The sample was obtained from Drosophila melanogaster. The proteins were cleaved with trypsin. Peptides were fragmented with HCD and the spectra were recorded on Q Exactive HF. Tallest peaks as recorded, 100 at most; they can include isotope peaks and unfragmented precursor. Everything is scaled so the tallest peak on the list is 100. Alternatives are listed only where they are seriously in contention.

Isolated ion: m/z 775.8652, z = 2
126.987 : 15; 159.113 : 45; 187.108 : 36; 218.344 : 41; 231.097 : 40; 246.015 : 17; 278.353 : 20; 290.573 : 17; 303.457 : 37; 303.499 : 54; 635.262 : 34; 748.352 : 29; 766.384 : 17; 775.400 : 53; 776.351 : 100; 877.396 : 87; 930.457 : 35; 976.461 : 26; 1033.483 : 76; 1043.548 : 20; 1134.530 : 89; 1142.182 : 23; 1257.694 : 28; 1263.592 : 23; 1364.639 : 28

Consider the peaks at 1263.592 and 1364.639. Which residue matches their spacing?
Gap: 101.047 | Match: threonine (T) | Residue mass: 101.048

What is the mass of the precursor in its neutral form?
Computed: 1549.716 Da. Method: (m/z − 1.00728) × 2.

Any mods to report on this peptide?
The answer is yes: deamidation on N11.

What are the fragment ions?
159.113 (a2); 187.108 (b2); 231.097 (int(TE)); 635.262 (y5); 748.352 (y6); 877.396 (y7); 976.461 (y8); 1033.483 (y9); 1134.530 (y10); 1263.592 (y11); 1364.639 (y12)

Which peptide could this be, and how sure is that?
SVTETGVELSN[Deamidated]EER, 90%

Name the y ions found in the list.
y5, y6, y7, y8, y9, y10, y11 and y12.